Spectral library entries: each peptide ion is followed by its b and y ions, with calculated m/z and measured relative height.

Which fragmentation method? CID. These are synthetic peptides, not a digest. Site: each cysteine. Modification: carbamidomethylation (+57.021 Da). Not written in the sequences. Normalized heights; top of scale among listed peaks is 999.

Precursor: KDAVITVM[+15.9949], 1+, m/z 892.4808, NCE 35
mz 265.1216 abund 10 (y2)
mz 315.1663 abund 10 (b3)
mz 366.1693 abund 20 (y3)
mz 414.2347 abund 40 (b4)
mz 479.2534 abund 50 (y4)
mz 527.3188 abund 270 (b5)
mz 628.3665 abund 250 (b6)
mz 649.3589 abund 20 (y6)
mz 727.4349 abund 999 (b7)

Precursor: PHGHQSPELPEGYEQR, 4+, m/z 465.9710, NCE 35
mz 175.1190 abund 20 (y1)
mz 216.6137 abund 20 (y3++)
mz 235.1190 abund 10 (b2)
mz 292.1404 abund 10 (b3)
mz 298.1454 abund 70 (y4++)
mz 303.1775 abund 80 (y2)
mz 322.6486 abund 20 (b6++)
mz 326.6561 abund 180 (y5++)
mz 360.8456 abund 160 (b10+++)
mz 371.1750 abund 10 (b7++)
mz 391.1774 abund 10 (y6++)
mz 403.8597 abund 170 (b11+++)
mz 422.8669 abund 230 (b12+++)
mz 429.1993 abund 30 (b4)
mz 432.2201 abund 260 (y3)
mz 435.6963 abund 70 (b8++)
mz 439.7038 abund 260 (y7++)
mz 477.2213 abund 50 (b13+++)
mz 492.2383 abund 999 (b9++)
mz 496.2458 abund 10 (y8++)
mz 520.2355 abund 80 (b14+++)
mz 523.9146 abund 10 (y13+++)
mz 540.7647 abund 40 (b10++)
mz 542.9218 abund 10 (y14+++)
mz 557.2579 abund 20 (b5)
mz 560.7671 abund 20 (y9++)
mz 562.9218 abund 30 (b15+++)
mz 588.6080 abund 30 (y15+++)
mz 595.2834 abund 90 (y4)
mz 605.2860 abund 190 (b11++)
mz 633.7968 abund 420 (b12++)
mz 644.2899 abund 10 (b6)
mz 652.3049 abund 200 (y5)
mz 652.8095 abund 80 (y11++)
mz 715.3284 abund 50 (b13++)
mz 781.3475 abund 30 (y6)

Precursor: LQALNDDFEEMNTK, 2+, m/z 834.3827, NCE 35
mz 242.1499 abund 60 (b2)
mz 248.1605 abund 20 (y2)
mz 313.1870 abund 250 (b3)
mz 362.2034 abund 150 (y3)
mz 426.2711 abund 100 (b4)
mz 493.2439 abund 210 (y4)
mz 540.3140 abund 70 (b5)
mz 621.7508 abund 40 (y10++)
mz 622.2865 abund 280 (y5)
mz 655.3409 abund 100 (b6)
mz 678.2928 abund 30 (y11++)
mz 713.8114 abund 190 (y12++)
mz 751.3291 abund 300 (y6)
mz 770.3679 abund 160 (b7)
mz 777.8407 abund 90 (y13++)
mz 898.3975 abund 210 (y7)
mz 917.4363 abund 70 (b8)
mz 1013.4244 abund 340 (y8)
mz 1046.4789 abund 70 (b9)
mz 1128.4514 abund 360 (y9)
mz 1175.5215 abund 110 (b10)
mz 1242.4943 abund 769 (y10)
mz 1306.5620 abund 100 (b11)
mz 1355.5784 abund 390 (y11)
mz 1420.6050 abund 50 (b12)
mz 1426.6155 abund 999 (y12)
mz 1521.6526 abund 20 (b13)

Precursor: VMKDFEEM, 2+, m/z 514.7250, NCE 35
mz 150.0583 abund 100 (y1)
mz 231.1162 abund 210 (b2)
mz 279.1009 abund 100 (y2)
mz 359.2112 abund 40 (b3)
mz 375.6782 abund 30 (b6++)
mz 408.1435 abund 70 (y3)
mz 440.1995 abund 280 (b7++)
mz 465.1908 abund 50 (y7++)
mz 474.2381 abund 100 (b4)
mz 555.2119 abund 30 (y4)
mz 621.3065 abund 120 (b5)
mz 670.2389 abund 70 (y5)
mz 750.3491 abund 360 (b6)
mz 798.3339 abund 999 (y6)
mz 879.3917 abund 659 (b7)
mz 929.3743 abund 160 (y7)

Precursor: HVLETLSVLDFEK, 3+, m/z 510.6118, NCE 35
mz 237.1346 abund 13 (b2)
mz 276.1554 abund 13 (y2)
mz 290.6581 abund 25 (b5++)
mz 326.1711 abund 51 (y5++)
mz 347.2001 abund 291 (b6++)
mz 350.2187 abund 25 (b3)
mz 375.7053 abund 164 (y6++)
mz 390.7162 abund 278 (b7++)
mz 419.2213 abund 379 (y7++)
mz 423.2238 abund 76 (y3)
mz 440.2504 abund 329 (b8++)
mz 475.7633 abund 89 (y8++)
mz 479.2613 abund 89 (b4)
mz 496.7924 abund 632 (b9++)
mz 526.2871 abund 89 (y9++)
mz 538.2507 abund 367 (y4)
mz 554.3058 abund 25 (b10++)
mz 580.3090 abund 215 (b5)
mz 627.8401 abund 51 (b11++)
mz 651.3348 abund 999 (y5)
mz 692.3614 abund 126 (b12++)
mz 693.3930 abund 329 (b6)
mz 750.4033 abund 177 (y6)
mz 780.4250 abund 190 (b7)
mz 837.4352 abund 354 (y7)
mz 879.4935 abund 76 (b8)

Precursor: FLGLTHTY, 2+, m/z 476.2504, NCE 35
mz 182.0812 abund 70 (y1)
mz 261.1598 abund 300 (b2)
mz 283.1288 abund 20 (y2)
mz 318.1812 abund 50 (b3)
mz 385.7134 abund 80 (b7++)
mz 402.7162 abund 20 (y7++)
mz 420.1878 abund 40 (y3)
mz 431.2653 abund 60 (b4)
mz 521.2354 abund 120 (y4)
mz 634.3195 abund 30 (y5)
mz 669.3719 abund 20 (b6)
mz 691.3409 abund 999 (y6)
mz 770.4196 abund 50 (b7)
mz 804.4250 abund 30 (y7)